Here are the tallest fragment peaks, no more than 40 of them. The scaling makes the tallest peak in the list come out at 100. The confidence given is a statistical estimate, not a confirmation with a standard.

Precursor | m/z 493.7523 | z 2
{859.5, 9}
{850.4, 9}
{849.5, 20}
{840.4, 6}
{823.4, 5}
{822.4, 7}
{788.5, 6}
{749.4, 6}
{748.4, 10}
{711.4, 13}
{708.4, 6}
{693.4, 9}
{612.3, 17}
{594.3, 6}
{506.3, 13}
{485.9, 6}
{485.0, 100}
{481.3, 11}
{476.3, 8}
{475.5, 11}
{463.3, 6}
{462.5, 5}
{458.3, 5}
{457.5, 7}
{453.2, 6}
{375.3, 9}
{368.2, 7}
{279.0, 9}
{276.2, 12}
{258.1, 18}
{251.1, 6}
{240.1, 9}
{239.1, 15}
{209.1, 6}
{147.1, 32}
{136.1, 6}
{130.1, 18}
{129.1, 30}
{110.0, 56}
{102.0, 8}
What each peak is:
147.1: y1
276.2: y2
375.3: y3
506.3: y4
748.4: y6
849.5: y7
239.1: b2
368.2: b3
481.3: b4
612.3: b5
711.4: b6
840.4: b7
129.1: y1-H2O
258.1: y2-H2O
463.3: b4-H2O
594.3: b5-H2O
693.4: b6-H2O
822.4: b7-H2O
485.0: precursor-H2O²⁺
749.4: y6 isotope
850.4: y7 isotope
Candidate sequences:
1. HTEIMVEK (99%)
PTMs: none
Chemical formula: C42H71N11O14S
Precursor error: -0.2 ppm
Measured neutral mass: 985.490 Da
Residues the ladder does not order: none

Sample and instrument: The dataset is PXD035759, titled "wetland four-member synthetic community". Experimental condition: organism: Ruminiclostridium cellulolyticum + Desulfovibrio vulgaris + Methanospirillum hungatei + Methanosaeta concilii; strain: H10 + Hildenborough + JF-1 + GP6; material: cells (quad-culture cell pellet); medium: modified VM medium with 10 g/L cellulose. Cleaved with trypsin. The peptide ions were fragmented by HCD; the mass spectrometer was LTQ Orbitrap Elite. MS2 resolution: low (0.5 m/z tolerance).